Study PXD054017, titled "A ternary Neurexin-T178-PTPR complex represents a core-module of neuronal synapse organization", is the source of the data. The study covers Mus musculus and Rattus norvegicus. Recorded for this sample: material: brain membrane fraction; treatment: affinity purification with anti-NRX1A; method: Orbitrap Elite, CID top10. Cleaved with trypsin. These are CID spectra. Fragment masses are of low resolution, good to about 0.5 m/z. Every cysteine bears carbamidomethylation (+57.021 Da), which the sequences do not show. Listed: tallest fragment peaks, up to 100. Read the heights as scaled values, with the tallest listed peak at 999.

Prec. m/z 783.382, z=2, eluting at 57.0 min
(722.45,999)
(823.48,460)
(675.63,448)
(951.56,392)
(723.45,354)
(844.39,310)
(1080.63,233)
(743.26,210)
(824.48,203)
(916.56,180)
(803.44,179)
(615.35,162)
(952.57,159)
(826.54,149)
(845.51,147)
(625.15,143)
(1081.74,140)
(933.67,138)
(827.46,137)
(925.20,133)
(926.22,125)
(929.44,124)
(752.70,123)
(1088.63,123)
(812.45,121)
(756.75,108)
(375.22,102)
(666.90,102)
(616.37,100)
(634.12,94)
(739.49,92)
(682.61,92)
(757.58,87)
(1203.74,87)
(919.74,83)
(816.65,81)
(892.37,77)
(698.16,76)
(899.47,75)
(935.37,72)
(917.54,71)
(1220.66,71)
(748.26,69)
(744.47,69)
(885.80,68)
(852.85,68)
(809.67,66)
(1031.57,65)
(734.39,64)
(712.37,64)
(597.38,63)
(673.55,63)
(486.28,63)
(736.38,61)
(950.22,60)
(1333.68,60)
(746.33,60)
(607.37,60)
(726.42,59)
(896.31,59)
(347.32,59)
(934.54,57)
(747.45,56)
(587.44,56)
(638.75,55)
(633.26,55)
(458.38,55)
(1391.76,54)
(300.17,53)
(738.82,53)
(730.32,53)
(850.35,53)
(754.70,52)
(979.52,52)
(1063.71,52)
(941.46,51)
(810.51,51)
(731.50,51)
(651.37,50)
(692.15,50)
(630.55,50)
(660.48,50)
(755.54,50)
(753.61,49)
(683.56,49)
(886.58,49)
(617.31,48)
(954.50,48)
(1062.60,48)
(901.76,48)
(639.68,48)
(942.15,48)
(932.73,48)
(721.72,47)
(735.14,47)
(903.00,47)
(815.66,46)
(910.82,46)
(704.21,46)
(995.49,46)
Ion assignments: b3 (300.17), y3 (375.22), a4 (458.38), b4 (486.28), b5-H2O (597.38), y5-H2O (607.37), b5 (615.35), y10(2+) (634.12), y11-H2O(2+) (682.61), y6 (722.45), y6+i (723.45), b6-NH3 (726.42), b6 (743.26), y7 (823.48), y7+i (824.48), b7 (844.39), b7+i (845.51), b8 (941.46), y8 (951.56), y8+i (952.57), y9-H2O (1062.60), y9 (1080.63), y9+i (1081.74), b12 (1391.76)
Proposed peptide: ALDWEQTPSYSLR (confidence 99%)
PTMs: none; Bond coverage: 8 of 12; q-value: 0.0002